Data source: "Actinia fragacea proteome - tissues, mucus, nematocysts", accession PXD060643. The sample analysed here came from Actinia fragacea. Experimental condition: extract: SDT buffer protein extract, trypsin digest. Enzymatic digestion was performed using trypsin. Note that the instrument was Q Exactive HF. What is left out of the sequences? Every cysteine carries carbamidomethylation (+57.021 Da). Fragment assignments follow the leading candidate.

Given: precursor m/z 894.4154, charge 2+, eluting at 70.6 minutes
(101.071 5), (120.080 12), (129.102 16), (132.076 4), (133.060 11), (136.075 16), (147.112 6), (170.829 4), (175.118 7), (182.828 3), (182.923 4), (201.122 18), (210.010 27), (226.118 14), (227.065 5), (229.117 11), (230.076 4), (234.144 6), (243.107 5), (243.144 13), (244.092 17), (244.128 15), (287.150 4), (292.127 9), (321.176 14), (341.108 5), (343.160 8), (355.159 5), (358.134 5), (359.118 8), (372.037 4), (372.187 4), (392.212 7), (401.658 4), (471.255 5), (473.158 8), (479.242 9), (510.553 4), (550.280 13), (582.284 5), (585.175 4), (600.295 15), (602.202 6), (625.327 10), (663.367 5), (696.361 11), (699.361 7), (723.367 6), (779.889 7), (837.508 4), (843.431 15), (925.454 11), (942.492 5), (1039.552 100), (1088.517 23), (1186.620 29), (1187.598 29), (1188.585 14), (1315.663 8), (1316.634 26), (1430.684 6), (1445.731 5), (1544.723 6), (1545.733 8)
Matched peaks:
1039.552  y9+
1186.620  y10+
244.092  b2+
136.075  imm. Y
843.431  y7+
120.080  imm. F
696.361  y6+
625.327  y5+
473.158  b4+
1315.663  y11+
359.118  internal NDE
1545.733  y13+ M+1
175.118  y1+
1544.723  y13+
602.202  b5+
1430.684  y12+
358.134  b3+
942.492  y8+
101.071  imm. Q
227.065  b2-NH3+
341.108  b3-NH3+
585.175  b5-NH3+
Call: DQNDEFPVFASSLYR
P(correct): 0.99
Modified residues: none | Calculated monoisotopic mass: 1786.8162 Da | Precursor error: +0.0 ppm | Bond coverage: 10 of 14 | Precursor neutral mass: 1786.816 Da | Specificity: one end was not made by the enzyme | Residues the ladder does not order: D1-Q2, S11-Y14